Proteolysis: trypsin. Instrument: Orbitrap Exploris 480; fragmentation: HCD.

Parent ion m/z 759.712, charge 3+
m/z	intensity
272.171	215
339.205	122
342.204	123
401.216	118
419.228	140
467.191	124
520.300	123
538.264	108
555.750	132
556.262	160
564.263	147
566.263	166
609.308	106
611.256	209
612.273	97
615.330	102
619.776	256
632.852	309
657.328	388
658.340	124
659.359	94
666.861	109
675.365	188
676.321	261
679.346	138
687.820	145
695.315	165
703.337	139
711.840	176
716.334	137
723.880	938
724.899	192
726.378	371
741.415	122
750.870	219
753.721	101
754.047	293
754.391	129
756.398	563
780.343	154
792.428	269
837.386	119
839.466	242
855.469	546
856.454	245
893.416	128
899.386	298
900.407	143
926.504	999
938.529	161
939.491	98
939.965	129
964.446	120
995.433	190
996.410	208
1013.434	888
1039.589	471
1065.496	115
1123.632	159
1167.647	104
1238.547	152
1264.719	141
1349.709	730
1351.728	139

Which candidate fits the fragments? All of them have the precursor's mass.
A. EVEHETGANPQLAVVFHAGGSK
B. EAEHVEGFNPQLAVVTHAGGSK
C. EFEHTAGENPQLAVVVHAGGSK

B, sequence EAEHVEGFNPQLAVVTHAGGSK. A count of matched b and y ions gives 1 for A, 20 for B and 1 for C.

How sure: very high, 99%
Assignments: internal PQL (339.205), y5-H2O (401.216), y5 (419.228), b4 (467.191), y11++ (520.300), y6-H2O (538.264), b10++ (555.750), b5 (566.263), b11-NH3++ (611.256), b11++ (619.776), y13++ (632.852), y7 (657.328), b12++ (676.321), b13-NH3++ (703.337), b13++ (711.840), precursor-H2O+++ (753.721), precursor-NH3+++ (754.047), y15-H2O++ (754.391), y8 (756.398), y9 (855.469), y17++ (856.454), b8 (899.386), y10 (926.504), b9-H2O (995.433), b9-NH3 (996.410), b9 (1013.434), y11 (1039.589), y12 (1167.647), b11 (1238.547), y13 (1264.719)